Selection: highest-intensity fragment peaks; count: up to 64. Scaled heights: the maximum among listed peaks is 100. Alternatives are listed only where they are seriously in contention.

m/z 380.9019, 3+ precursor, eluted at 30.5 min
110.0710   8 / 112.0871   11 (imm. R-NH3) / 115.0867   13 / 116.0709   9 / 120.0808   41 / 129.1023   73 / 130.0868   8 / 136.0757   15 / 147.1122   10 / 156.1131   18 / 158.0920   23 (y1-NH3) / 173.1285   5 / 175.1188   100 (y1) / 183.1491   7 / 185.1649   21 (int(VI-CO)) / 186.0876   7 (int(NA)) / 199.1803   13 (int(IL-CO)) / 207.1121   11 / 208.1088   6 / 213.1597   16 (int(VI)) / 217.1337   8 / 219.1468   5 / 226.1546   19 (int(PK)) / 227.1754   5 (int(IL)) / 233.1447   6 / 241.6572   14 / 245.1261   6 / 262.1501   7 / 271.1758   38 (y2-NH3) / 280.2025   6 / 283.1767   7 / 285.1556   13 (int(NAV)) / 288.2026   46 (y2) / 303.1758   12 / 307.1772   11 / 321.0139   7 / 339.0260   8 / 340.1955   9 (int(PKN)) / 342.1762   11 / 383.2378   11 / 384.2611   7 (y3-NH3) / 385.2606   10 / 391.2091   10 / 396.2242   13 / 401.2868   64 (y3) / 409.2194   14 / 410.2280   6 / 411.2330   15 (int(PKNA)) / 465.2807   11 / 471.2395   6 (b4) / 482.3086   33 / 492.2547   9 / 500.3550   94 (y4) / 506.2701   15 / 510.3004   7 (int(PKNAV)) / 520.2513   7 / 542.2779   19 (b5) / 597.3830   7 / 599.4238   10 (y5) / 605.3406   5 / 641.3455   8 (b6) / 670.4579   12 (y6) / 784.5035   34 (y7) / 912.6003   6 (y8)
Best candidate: MPKNAVVILR [secure, 99%]
Elemental formula: C51H93N15O12S
Matched intensity: 55%
Stretches of unproven order: M1-P2

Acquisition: Peptides were fragmented with HCD. Sample: chemically synthesised peptides.